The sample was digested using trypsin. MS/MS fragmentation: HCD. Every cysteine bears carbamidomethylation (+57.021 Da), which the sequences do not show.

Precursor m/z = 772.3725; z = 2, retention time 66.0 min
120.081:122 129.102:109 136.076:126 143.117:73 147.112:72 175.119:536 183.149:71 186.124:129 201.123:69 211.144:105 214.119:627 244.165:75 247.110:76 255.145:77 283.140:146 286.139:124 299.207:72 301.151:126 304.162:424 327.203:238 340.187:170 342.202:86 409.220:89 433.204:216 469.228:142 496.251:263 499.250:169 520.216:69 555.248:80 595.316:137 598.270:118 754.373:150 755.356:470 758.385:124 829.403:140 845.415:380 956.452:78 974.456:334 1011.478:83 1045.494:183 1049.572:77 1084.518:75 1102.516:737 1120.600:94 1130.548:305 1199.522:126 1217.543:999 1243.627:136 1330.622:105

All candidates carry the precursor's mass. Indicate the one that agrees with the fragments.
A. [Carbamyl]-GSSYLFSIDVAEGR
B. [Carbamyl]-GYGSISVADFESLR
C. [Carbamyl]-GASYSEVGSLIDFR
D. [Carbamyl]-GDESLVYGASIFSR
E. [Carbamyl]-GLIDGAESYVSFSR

E
Tally of matched b and y ions: 1 for A, 1 for B, 1 for C, 2 for D and 14 for E.

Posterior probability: 99%
What each peak is:
  175.119 y1
  409.220 y3
  496.251 y4
  595.316 y5
  758.385 y6
  845.415 y7
  974.456 y8
  1045.494 y9
  1102.516 y10
  1217.543 y11
  1330.622 y12
  214.119 b2
  327.203 b3
  499.250 b5
  956.452 y8-H2O
  1199.522 y11-H2O
  186.124 a2
  299.207 a3
  286.139 int. IDG
  342.202 int. LID
  120.081 imm. F
  136.076 imm. Y